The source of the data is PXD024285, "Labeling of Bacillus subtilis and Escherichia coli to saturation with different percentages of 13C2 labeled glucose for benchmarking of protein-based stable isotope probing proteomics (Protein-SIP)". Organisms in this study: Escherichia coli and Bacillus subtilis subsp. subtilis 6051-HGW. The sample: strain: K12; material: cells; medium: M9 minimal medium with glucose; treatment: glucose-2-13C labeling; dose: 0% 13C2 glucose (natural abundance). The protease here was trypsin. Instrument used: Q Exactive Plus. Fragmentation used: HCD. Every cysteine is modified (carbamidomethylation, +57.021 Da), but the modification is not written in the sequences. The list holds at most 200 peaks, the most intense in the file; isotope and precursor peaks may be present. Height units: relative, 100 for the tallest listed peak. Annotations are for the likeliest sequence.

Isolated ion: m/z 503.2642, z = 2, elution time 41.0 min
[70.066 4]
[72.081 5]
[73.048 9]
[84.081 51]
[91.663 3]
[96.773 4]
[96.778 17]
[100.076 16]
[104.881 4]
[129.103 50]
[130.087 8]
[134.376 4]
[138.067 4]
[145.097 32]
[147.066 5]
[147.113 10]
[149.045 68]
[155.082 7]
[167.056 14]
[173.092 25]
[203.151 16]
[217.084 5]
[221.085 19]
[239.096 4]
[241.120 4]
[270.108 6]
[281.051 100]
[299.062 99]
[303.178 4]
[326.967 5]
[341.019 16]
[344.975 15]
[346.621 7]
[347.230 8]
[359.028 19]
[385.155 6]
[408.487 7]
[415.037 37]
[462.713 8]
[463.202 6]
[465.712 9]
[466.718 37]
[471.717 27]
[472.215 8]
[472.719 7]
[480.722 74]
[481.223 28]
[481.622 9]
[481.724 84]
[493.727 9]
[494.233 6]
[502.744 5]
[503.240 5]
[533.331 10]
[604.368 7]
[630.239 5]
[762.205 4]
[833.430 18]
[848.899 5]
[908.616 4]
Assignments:
147.11  y1
347.23  y3
533.33  y5
604.37  y6
833.43  y8
173.09  b2
129.10  y1-H2O
130.09  y1-NH3
155.08  b2-H2O
270.11  b3-H2O
145.10  a2
72.08  imm V
84.08  imm K-NH3
Sequence: ATDNASVTVK, 0.90
Elemental formula: C41H72N12O17 | Monoisotopic mass: 1004.5138 Da | Precursor mass error: +0.0 ppm | Matched intensity: 22% | Cleavages seen: 5 of 9 | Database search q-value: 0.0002 | Source protein: Probable zinc protease PqqL (pqqL, P31828) | Protein positions: 743-752 | Protein's organism: Escherichia coli | Stretches of unproven order: A1-T2, D3-N4, S6-V7, T8-V9